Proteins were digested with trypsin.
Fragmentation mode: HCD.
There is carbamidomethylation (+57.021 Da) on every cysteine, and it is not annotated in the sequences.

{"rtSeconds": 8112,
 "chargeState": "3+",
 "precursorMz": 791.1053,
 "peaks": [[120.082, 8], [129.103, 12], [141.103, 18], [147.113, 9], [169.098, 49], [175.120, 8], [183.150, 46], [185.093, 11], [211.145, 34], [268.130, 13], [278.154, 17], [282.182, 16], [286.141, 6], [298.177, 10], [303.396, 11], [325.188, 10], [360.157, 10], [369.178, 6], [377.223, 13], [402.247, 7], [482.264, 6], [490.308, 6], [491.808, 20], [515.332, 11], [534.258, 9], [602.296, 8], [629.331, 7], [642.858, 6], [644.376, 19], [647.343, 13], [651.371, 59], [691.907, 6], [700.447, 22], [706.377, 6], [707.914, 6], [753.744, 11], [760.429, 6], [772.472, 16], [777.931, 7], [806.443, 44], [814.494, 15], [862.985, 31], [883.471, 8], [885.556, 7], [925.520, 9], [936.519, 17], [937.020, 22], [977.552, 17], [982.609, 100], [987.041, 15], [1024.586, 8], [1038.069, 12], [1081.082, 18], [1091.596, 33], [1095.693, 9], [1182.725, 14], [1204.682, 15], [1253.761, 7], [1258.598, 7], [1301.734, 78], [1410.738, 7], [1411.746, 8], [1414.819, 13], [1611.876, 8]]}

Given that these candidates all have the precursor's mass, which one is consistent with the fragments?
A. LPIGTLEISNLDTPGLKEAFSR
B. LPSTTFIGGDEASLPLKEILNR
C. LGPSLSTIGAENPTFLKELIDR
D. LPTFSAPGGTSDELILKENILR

Answer: B (LPSTTFIGGDEASLPLKEILNR).

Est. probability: 0.99
Matched peaks: 175.120 y1, 402.247 y3, 515.332 y4, 644.376 y5, 772.472 y6, 885.556 y7, 982.609 y8, 491.808 y8^2+, 1095.693 y9, 1182.725 y10, 1253.761 y11, 691.907 y12^2+, 777.931 y14^2+, 1611.876 y15, 806.443 y15^2+, 862.985 y16^2+, 936.519 y17^2+, 987.041 y18^2+, 1081.082 y20^2+, 211.145 b2, 298.177 b3, 647.343 b6, 760.429 b7, 482.264 b5-18, 629.331 b6-18, 1258.598 b13-18, 183.150 a2, 185.093 int PS, 268.130 int PST-18, 286.141 int PST, 534.258 int PSTTF, 120.082 immonium F, 937.020 y17^2+ M+1
Apparently also in the isolation window: APLPLNYNPLLVMK, 2+, precursor 791.96. Ions: 147.113 y1, 169.098 b2, 278.154 y2, 282.182 b3, 377.223 y3, 490.308 y4, 700.447 y6, 814.494 y7, 883.471 b8, 977.552 y8, 1091.596 y9, 1204.682 y10, 1301.734 y11, 1414.819 y12